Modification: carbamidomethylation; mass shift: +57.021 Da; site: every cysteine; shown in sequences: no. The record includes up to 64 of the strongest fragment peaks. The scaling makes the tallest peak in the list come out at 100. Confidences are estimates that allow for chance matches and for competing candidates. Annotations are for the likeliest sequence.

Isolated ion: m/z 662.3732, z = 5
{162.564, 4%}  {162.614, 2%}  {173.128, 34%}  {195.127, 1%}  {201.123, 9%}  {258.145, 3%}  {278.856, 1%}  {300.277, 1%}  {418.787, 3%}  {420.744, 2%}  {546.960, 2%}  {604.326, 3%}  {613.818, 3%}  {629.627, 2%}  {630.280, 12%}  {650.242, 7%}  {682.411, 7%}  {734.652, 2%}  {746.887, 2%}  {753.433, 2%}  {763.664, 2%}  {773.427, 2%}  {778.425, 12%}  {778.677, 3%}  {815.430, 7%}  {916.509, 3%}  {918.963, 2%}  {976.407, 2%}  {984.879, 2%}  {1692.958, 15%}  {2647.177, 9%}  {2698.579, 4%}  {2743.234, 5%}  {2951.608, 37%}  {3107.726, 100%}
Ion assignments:
  1692.958 y(15)
  916.509 y(25)+++
  2951.608 y(27) +GF
  3107.726 y(29) +GV
  201.123 b(2) +SL
  258.145 b(3) +G
  173.128 a(2)
Putative peptide: SLGVGFATRQVGNVTKPTIVISHEDDKVVIK 0.60; else none of these 0.40

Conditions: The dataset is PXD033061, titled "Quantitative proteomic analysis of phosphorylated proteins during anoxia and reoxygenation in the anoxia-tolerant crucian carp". The sample analysed here came from Carassius carassius. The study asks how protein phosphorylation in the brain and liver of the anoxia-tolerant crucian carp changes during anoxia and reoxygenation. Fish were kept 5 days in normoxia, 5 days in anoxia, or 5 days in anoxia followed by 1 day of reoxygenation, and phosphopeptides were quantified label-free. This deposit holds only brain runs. Sample details: material: brain; extract: phosphopeptides (TiO2 enrichment). The protein sample was treated with trypsin for digestion. Run on Q Exactive.